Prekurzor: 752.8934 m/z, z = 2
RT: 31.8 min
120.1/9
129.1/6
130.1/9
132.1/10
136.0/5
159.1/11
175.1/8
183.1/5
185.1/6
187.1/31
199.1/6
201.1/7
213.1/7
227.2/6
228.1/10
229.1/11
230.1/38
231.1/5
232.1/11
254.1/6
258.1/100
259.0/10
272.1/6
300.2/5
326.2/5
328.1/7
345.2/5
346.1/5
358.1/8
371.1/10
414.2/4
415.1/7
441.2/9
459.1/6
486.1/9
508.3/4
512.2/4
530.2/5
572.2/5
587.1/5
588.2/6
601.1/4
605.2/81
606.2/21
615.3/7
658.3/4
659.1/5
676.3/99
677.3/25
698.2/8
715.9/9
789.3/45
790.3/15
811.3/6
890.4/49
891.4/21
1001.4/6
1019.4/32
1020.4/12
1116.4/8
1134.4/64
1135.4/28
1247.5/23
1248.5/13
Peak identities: 175.1 is y1+ +R, 232.1 is y2+ +G, 345.2 is y3+ +L, 508.3 is y4+ +Y, 605.2 is y5+ +P, 676.3 is y6+ +A, 789.3 is y7+ +I, 890.4 is y8+ +T, 1019.4 is y9+ +E, 1134.4 is y10+ +D, 1247.5 is y11+ +L, 258.1 is b2+ +AW, 371.1 is b3+ +L, 486.1 is b4+ +D, 328.1 is y3-NH3+, 588.2 is y5-NH3+, 658.3 is y6-H2O+, 1001.4 is y9-H2O+, 1116.4 is y10-H2O+, 698.2 is b6-H2O+, 811.3 is b7-H2O+, 230.1 is a2+, 136.0 is imm(Y), 159.1 is imm(W), 606.2 is y5+ iso1, 677.3 is y6+ iso1, 790.3 is y7+ iso1, 891.4 is y8+ iso1, 1020.4 is y9+ iso1, 1135.4 is y10+ iso1, 1248.5 is y11+ iso1
Candidate: AWLDETIAPYLGR
Certainty: 0.99
Elemental formula: C70H105N17O20
Intensity explained: 76%
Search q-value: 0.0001
Species: Drosophila melanogaster
Order not shown by the fragments: A1-W2

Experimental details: The study covers Drosophila melanogaster and Homo sapiens. Recorded for this sample: strain: S2. The proteins underwent trypsin digestion. The experiment used Orbitrap Fusion as its mass spectrometer. Low-resolution MS/MS; allow 0.5 m/z on fragment masses.